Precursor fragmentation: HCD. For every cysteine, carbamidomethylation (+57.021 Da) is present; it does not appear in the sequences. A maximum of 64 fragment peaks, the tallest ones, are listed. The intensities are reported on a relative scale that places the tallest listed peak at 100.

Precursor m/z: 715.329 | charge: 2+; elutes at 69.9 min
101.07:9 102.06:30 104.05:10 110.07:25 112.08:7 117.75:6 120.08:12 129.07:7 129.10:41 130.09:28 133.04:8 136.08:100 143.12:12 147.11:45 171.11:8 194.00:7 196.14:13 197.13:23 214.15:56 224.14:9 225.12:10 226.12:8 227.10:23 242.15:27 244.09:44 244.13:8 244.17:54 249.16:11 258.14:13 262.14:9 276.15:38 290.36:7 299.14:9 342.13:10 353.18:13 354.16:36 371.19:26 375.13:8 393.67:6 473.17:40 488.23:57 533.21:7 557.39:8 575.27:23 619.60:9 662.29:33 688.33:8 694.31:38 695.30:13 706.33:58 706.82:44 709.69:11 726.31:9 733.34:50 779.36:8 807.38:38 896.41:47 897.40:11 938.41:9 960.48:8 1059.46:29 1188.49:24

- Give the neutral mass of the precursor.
  By the relation M = (m/z − 1.00728) × 2, M is 1428.643 Da.

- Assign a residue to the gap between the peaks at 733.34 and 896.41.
  Between the peaks lies a gap of 163.07, matching tyrosine (Y), for which the residue mass is 163.06.

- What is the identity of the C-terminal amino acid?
  K, lysine.

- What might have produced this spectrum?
  QLEYYASSPDEK
Probability correct: 0.99
Other possibilities: nothing close

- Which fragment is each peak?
  101.07 = a1; 102.06 = Imm-E; 129.10 = y1-H2O; 130.09 = y1-NH3; 136.08 = Imm-Y; 147.11 = y1; 214.15 = a2; 224.14 = b2-H2O; 225.12 = b2-NH3; 242.15 = b2; 258.14 = y2-H2O; 276.15 = y2; 342.13 = int. PDE; 353.18 = b3-H2O; 354.16 = b3-NH3; 371.19 = b3; 488.23 = y4; 575.27 = y5; 662.29 = y6; 706.33 = parent-H2O 2+; 706.82 = parent-NH3 2+; 733.34 = y7; 896.41 = y8; 1059.46 = y9; 1188.49 = y10

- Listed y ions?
  y1, y2, y4, y5, y6, y7, y8, y9 and y10.

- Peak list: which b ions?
  b2 and b3.

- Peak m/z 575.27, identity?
  m/z 575.27: y5, the last 5 residues (SPDEK), charge 1+.